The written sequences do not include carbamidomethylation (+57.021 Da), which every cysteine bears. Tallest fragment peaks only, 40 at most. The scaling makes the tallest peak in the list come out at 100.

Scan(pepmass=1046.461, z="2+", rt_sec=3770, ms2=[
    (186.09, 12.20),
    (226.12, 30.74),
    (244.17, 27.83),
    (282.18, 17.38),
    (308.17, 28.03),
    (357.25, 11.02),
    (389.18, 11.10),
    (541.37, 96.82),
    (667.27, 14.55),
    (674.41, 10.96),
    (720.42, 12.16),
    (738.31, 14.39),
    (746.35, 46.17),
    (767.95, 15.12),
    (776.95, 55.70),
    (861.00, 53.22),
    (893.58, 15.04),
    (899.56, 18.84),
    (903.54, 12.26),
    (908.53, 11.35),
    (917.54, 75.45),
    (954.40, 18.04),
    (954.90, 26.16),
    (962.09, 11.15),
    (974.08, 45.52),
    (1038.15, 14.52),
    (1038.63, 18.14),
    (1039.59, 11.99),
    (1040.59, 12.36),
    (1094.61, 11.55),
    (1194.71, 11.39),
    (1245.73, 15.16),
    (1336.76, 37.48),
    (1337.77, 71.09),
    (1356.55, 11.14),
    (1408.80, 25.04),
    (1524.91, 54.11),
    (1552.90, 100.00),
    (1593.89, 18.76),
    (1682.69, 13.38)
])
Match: IAPQYYDM[+15.9949]SNFPQCE[+14.0157]AK (less likely)
Observed mass: 2090.907 Da
Labelled peaks: 282.18 b3 | 746.35 y6 | 954.40 y15^2 | 954.90 y15^2 iso1 | 1356.55 y11 | 1682.69 y13

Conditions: Derived from Homo sapiens. Whole-cell lysates of DIPG cells immunoprecipitated with anti-Flag affinity gel, eluates run on SDS-PAGE, Coomassie-stained bands excised, in-gel digested and analysed by LC-MS/MS on a Q Exactive HF; database search against human UniProt at 1% FDR. Sample details: material: anti-Flag immunoprecipitate from whole-cell lysate; extract: Flag affinity pull-down, SDS-PAGE gel bands. Protein digestion was performed with trypsin. For these measurements the instrument was Q Exactive HF and fragmentation was done by HCD.